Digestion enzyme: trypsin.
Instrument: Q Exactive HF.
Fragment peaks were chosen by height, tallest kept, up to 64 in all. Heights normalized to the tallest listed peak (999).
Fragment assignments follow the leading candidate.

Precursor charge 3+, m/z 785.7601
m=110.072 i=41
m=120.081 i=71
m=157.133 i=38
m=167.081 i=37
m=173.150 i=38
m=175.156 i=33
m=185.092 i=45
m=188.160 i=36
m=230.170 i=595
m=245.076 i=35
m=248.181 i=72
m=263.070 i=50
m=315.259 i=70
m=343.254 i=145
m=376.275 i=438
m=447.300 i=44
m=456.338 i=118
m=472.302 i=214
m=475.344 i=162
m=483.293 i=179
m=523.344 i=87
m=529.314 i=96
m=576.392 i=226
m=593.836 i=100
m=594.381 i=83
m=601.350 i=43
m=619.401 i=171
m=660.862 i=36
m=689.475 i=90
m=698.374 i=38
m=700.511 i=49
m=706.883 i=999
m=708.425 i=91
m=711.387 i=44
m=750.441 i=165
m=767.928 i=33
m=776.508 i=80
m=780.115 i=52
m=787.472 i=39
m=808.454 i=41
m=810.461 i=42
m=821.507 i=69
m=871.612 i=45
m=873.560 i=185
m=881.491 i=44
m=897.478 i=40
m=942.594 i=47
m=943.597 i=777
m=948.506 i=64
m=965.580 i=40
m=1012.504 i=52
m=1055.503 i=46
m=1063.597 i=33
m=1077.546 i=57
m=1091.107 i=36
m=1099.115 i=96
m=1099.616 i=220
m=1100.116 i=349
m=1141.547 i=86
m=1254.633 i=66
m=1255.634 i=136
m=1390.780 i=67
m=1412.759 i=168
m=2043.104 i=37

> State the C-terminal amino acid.
It is lysine (K).

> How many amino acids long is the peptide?
It has 16 residues.

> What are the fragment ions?
m/z 230.170: whole tag
m/z 376.275: y1
m/z 576.392: y3
m/z 873.560: y6
m/z 619.401: b3
m/z 750.441: b4
m/z 475.344: y2
m/z 343.254: b1
m/z 456.338: b2
m/z 689.475: y4
m/z 1141.547: b7
m/z 776.508: y5
m/z 315.259: a1
m/z 1254.633: b8
m/z 948.506: b6-CH4SO
m/z 1077.546: b7-CH4SO
m/z 1012.504: b6
m/z 897.478: b5

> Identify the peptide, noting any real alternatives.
{"[TMT6plex]-ILYMM[Oxidation]DEINNPSLTVK[TMT6plex]": 0.98}

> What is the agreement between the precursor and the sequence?
theoretical_mz=785.7617; error=-2.0 ppm.

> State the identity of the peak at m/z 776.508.
m/z 776.508: y5, the last 5 residues (SLTVK), charge 1+.

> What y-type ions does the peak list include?
y1, y2, y3, y4, y5 and y6.

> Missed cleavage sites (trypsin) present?
Zero missed sites.